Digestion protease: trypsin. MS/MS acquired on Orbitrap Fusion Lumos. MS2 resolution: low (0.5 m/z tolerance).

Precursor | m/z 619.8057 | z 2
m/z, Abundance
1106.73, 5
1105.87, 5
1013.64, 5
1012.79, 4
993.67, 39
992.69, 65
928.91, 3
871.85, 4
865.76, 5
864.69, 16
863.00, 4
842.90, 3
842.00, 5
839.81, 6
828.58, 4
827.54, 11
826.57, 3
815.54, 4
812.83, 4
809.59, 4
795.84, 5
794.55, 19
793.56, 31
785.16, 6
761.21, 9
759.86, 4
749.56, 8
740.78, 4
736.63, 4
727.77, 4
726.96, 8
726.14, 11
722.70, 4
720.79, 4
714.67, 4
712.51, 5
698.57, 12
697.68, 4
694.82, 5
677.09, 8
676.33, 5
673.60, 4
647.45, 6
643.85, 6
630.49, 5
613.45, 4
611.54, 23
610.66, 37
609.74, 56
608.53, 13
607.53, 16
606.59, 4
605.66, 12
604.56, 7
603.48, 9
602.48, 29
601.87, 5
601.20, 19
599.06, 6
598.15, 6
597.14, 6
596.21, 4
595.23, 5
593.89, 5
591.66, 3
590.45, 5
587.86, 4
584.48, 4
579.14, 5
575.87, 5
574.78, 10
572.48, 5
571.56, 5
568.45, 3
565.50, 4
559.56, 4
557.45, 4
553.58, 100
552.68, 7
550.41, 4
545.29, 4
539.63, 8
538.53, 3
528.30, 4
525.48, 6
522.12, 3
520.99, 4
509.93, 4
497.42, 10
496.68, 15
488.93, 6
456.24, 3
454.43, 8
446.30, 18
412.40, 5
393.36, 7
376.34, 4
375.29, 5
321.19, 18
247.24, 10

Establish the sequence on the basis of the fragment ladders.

The precursor's neutral mass is 1237.597 Da, given m/z 619.8057 and charge 2+.

y ladder as read from the C-terminus, with water plus a proton (19.018) as the base:
y2 247.24: +228.22 = perhaps D + L/I, or E + V, or M + P, or N + N (order unknown)
y3 375.29: +128.05 = K/Q
y4 446.30: +71.01 = A
y5 609.74: +163.44 = Y
y? 827.54: +217.80 = perhaps A + F, or A + M(+15.99), or C + D, or M + S (order unknown)
What remains between the final y ion and the whole peptide (MH+)? 411.06 = residues not identified by this step

b ladder, read from the N-terminal end, beginning with a proton (1.007):
b? 412.40: +411.39 = residues not identified by this step
b? 630.49: +218.09 = perhaps A + F, or A + M(+15.99), or C + D, or M + S (order unknown)
b? 793.56: +163.07 = Y
b? 864.69: +71.13 = A
b? 992.69: +128.00 = K/Q
b? 1105.87: +113.18 = L/I
Step from the last b ion to MH+ less water: 114.72 = D

Result: (411.39 Da)(218.09 Da)YA(K/Q)LD, incomplete where a mass is shown. Any L could be I.

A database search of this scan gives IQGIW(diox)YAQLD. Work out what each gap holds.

411.39 = IQGI (calculated 411.248)
218.09 = W(diox) (calculated 218.069)
Whole peptide: calculated 1237.598 Da, measured 1237.597.

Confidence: good
Assignments:
y2: 247.24
y3: 375.29
b4: 412.40
y4: 446.30
a5: 602.48
y5: 609.74
b5-NH3: 613.45
b5: 630.49
b6: 793.56
b6+i: 794.55
y6-H2O: 809.59
y6: 827.54
y6+i: 828.58
b7: 864.69
b7+i: 865.76
b8: 992.69
b8+i: 993.67
b9: 1105.87